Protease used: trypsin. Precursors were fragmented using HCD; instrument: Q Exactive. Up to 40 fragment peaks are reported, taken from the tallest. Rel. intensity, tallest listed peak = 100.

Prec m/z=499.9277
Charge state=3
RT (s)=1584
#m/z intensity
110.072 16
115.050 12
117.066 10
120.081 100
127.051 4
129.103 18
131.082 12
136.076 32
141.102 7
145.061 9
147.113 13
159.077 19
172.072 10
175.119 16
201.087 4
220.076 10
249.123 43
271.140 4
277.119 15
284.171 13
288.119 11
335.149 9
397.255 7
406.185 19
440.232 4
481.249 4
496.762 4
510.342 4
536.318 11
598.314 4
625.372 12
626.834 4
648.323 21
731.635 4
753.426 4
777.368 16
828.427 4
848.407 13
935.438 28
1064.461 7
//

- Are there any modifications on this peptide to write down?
  Yes, this peptide has a diglycine remnant of ubiquitin on K4.

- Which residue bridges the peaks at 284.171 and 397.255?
  Observed 113.084, residue mass 113.084, matched to leucine or isoleucine (L/I).

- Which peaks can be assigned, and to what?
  {"y1 +K": 147.113, "y2 +H": 284.171, "y3 +L": 397.255, "y4 +L": 510.342, "y5 +D": 625.372, "y6 +Q": 753.426, "y9^2 +K(gg)QE": 626.834, "b2 +GS": 145.061, "y1-H2O": 129.103, "y8-H2O^2": 496.762, "b2-H2O": 127.051, "a2": 117.066, "Imm-H": 110.072}

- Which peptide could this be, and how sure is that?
  GSTK(gg)QEQDLLHK
Estimated probability: 99%